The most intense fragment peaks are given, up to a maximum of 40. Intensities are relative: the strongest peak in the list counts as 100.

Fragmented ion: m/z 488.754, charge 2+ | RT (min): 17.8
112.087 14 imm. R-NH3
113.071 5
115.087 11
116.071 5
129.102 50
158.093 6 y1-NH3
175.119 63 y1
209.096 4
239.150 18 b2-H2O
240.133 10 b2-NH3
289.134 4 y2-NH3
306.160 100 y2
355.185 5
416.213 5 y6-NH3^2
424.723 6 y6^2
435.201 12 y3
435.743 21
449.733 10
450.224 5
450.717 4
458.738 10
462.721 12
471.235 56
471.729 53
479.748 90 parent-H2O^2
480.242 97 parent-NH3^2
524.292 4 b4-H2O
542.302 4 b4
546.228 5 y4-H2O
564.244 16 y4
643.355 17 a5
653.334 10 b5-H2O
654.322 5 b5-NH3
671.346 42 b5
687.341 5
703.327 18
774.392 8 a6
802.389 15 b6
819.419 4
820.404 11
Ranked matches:
1) QKREEMR (prob. 99%)
Modifications: none; Chemical formula: C38H69N15O13S; Explained intensity: 66%; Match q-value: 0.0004; From protein: Caldesmon (CALD1, Q05682)

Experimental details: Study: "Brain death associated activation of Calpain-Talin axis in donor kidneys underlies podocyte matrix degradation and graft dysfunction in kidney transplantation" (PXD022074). The origin of the sample is Homo sapiens. Experimental condition: run type: fraction series; material: kidney cortex biopsy, pooled; fraction: gel slice 09. Digestion was done with trypsin. Measurements were performed with Q Exactive HF as the instrument.